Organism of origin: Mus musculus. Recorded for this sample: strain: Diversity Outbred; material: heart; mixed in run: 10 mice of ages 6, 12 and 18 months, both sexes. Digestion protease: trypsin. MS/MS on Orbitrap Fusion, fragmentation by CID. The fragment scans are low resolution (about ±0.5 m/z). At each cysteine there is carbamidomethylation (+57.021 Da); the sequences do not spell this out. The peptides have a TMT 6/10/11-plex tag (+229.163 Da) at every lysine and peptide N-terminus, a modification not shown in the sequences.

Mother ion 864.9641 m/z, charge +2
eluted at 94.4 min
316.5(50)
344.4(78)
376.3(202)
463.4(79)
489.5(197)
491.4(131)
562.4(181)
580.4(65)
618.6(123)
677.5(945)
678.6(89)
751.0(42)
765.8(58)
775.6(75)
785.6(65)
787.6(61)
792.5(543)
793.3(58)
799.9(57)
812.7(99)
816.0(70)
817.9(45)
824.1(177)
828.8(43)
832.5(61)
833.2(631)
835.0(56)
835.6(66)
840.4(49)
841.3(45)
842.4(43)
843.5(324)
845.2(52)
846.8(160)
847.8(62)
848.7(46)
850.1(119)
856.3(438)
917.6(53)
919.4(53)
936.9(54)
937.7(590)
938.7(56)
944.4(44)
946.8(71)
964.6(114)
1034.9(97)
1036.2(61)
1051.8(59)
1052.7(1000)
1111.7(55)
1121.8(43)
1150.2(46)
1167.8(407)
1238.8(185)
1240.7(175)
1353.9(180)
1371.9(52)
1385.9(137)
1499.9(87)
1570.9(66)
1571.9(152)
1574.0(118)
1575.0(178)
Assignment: NFAN(deam)DATFEIK (99%)
PTMs: deamidation on N4; Matched intensity: 62%; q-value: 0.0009; Protein match: Pyruvate dehydrogenase E1 component subunit alpha, somatic form, mitochondrial (Pdha1, P35486); Species: Mus musculus; Precursor neutral mass: 1727.914 Da
Marked peaks: y1 376.3; y2 489.5; y3 618.6; y6 937.7; y7 1052.7; y8 1167.8; y9 1238.8; y10 1385.9; b1 344.4; b2 491.4; b3 562.4; b4 677.5; b5 792.5; b7 964.6; b8 1111.7; b9 1240.7; b10 1353.9; b5-NH3 775.6; a2 463.4; a6 835.6; parent-H2O++ 856.3; b4 isotope 678.6; y6 isotope 938.7